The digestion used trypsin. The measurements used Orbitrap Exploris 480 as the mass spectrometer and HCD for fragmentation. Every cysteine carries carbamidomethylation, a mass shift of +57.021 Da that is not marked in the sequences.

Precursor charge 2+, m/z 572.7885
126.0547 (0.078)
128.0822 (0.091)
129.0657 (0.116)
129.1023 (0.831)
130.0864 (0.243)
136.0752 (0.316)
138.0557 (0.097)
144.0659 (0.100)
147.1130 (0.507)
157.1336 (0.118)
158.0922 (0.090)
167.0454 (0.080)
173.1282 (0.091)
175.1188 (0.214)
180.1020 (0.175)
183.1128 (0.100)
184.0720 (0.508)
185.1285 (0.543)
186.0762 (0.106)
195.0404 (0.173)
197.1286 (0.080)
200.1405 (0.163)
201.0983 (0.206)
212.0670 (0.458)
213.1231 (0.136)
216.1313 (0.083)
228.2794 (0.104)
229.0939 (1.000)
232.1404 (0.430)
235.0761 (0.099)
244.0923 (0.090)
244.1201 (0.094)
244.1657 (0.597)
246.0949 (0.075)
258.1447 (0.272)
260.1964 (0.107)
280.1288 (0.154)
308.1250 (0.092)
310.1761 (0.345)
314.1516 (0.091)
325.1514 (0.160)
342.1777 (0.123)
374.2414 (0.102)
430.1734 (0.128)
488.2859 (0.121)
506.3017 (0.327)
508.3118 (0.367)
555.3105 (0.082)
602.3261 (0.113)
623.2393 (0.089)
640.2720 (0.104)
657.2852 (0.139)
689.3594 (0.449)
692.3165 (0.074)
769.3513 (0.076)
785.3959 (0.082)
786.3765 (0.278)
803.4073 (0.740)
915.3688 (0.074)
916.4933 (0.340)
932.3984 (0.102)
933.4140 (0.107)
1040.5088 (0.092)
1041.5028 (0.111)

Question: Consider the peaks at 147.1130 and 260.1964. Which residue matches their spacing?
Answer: The two peaks differ by 113.0834; this matches leucine or isoleucine (L/I), residue mass 113.0841.

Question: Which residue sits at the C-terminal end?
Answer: K, that is, lysine.

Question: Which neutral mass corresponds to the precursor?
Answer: 1143.562 Da; that is (m/z − 1.00728) times 2.

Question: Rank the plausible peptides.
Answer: NNLNSNNNLK (0.99)

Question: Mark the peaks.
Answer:
y1 147.1130
y2 260.1964
y3 374.2414
y4 488.2859
y5 602.3261
y6 689.3594
y7 803.4073
y8 916.4933
b2 229.0939
b3 342.1777
y1-H2O 129.1023
y1-NH3 130.0864
y7-H2O 785.3959
y7-NH3 786.3765
b2-NH3 212.0670
b3-NH3 325.1514
b6-NH3 640.2720
a2 201.0983

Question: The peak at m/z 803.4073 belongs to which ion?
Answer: That's y7 at m/z 803.4073, in other words the last 7 residues (NSNNNLK), charge 1+.

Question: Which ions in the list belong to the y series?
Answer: y1, y2, y3, y4, y5, y6, y7 and y8.